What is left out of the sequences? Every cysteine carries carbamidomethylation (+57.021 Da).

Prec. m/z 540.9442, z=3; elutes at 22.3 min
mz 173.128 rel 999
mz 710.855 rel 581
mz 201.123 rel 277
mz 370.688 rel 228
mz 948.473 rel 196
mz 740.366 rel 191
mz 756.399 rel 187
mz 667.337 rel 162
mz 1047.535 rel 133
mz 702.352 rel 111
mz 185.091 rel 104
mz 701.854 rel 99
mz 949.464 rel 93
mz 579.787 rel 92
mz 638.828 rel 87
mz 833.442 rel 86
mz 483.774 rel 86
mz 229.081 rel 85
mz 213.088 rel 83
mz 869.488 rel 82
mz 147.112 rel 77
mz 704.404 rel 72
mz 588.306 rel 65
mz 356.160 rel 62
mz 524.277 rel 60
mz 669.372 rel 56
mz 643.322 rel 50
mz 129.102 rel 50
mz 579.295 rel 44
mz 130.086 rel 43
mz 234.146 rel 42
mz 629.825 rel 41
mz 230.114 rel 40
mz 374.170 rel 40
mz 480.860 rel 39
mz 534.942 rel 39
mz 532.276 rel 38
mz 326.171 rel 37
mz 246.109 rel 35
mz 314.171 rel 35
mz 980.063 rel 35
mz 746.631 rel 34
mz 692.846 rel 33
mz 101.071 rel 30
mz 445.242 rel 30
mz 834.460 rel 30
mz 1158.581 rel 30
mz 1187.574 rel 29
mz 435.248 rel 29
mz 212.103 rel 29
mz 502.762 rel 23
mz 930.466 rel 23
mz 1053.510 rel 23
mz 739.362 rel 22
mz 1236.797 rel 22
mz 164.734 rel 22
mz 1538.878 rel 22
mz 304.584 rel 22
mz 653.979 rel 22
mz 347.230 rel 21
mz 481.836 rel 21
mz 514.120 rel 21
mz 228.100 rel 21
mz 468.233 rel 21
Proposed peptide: SLSGTQVDEGVRSASK
Match confidence: firm, 99%
Runners-up: -
Elemental formula: C65H113N21O27
Calculated mass: 1619.8115 Da
Mass error: -0.4 ppm
Explained intensity: 64%
Source protein: Dihydropyrimidinase-related protein 3 (DPYSL3, Q14195)
Position in protein: 539-554
Precursor neutral mass: 1619.811 Da
Order not fixed by the main ion series: S1-L2, G10-A14
Ions assigned:
147.11 → y1
234.15 → y2
704.40 → y7
833.44 → y8
948.47 → y9
1047.54 → y10
524.28 → y10++
588.31 → y11++
638.83 → y12++
667.34 → y13++
710.86 → y14++
201.12 → b2
129.10 → y1-H2O
130.09 → y1-NH3
930.47 → y9-H2O
1158.58 → y11-NH3
579.30 → y11-H2O++
579.79 → y11-NH3++
629.83 → y12-H2O++
701.85 → y14-H2O++
173.13 → a2
534.94 → precursor-H2O+++
212.10 → int(TQ-H2O)
228.10 → int(SGT-H2O)
230.11 → int(TQ)
246.11 → int(SGT)
101.07 → Q immonium
702.35 → y14-H2O++ isotope

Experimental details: organism=Homo sapiens. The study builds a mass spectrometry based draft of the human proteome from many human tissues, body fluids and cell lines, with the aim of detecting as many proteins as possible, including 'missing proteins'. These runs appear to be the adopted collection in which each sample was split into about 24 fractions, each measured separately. Note that fragmentation was by HCD.